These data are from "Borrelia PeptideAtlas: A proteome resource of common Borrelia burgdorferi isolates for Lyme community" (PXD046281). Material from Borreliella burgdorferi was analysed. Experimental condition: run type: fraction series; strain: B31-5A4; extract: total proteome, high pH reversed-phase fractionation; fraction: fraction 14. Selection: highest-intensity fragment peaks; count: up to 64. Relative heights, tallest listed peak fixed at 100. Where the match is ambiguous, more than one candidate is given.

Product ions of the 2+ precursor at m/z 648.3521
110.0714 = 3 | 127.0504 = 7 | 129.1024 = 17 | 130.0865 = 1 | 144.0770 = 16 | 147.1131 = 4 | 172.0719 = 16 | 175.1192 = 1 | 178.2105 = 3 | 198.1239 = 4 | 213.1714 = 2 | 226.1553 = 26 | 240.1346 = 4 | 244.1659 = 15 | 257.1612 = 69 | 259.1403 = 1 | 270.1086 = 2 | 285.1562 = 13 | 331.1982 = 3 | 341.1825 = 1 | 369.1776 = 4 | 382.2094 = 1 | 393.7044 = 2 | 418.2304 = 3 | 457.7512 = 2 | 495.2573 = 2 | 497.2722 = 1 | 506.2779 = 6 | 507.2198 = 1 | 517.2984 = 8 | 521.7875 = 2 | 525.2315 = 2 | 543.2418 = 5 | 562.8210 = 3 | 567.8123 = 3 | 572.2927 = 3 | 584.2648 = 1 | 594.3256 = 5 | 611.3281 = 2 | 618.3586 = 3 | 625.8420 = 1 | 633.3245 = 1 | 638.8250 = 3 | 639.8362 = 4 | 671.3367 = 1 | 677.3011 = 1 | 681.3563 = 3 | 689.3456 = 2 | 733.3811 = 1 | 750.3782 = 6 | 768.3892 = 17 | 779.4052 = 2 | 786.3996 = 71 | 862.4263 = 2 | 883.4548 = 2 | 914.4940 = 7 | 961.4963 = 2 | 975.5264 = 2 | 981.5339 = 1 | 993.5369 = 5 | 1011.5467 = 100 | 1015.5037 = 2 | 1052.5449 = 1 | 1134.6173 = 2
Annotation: none
Putative peptide: none found
Neutral mass: 1294.690 Da